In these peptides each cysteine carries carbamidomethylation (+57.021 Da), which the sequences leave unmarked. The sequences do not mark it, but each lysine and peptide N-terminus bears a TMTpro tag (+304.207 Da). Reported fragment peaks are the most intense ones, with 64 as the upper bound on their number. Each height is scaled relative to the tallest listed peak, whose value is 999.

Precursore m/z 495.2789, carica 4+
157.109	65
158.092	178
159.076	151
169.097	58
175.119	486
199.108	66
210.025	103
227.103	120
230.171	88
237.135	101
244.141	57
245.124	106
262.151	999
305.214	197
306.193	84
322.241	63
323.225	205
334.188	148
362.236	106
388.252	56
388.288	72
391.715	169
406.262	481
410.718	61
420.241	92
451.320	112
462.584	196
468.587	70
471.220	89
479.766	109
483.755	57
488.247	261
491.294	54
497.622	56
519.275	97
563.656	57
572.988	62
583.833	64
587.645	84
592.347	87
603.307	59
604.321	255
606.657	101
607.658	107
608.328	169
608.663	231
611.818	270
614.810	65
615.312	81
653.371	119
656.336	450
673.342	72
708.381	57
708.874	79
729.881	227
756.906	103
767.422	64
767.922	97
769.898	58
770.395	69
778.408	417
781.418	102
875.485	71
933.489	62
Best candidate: TPPRPQGQRPAPESR
Est. probability: 99%
Modified residues: only the fixed ones
Theoretical neutral mass: 1977.0829 Da
Mass error: +1.8 ppm
Backbone bonds with an ion: 8 of 14
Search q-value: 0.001
Protein's organism: Mus musculus
Residues the ladder does not order: P2-R4, P5-Q6, G7-Q8, P10-A11, P12-E13
Matched peaks: y1 at 175.119 | y2 at 262.151 | y4 at 488.247 | y6 at 656.336 | y11++ at 611.818 | b1 at 406.262 | b6++ at 491.294 | b8++ at 583.833 | b11+++ at 497.622 | b13+++ at 572.988 | y1-H2O at 157.109 | y1-NH3 at 158.092 | y2-H2O at 244.141 | y2-NH3 at 245.124 | y4-NH3 at 471.220 | y11-NH3++ at 603.307 | y13-NH3++ at 729.881 | y14-NH3++ at 778.408 | b9-NH3++ at 653.371 | internal PA at 169.097 | internal PE-CO at 199.108 | internal PE at 227.103 | cleaved tag at 305.214

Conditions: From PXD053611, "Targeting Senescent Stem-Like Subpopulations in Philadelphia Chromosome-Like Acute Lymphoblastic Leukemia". Sample source (organism): Mus musculus. Sample conditions: run type: fraction series; material: leukemia cells from xenograft; health: CRLF2-rearranged Ph-like B-cell acute lymphoblastic leukemia; treatment: ruxolitinib in vivo; extract: TiO2 phosphopeptide enrichment; mixed channels: ruxolitinib 0, 3, 7, 28, 56 days in two xenograft models; fraction: 19. Protease: trypsin. The mass spectrometer used was Q Exactive HF, with HCD as the fragmentation method.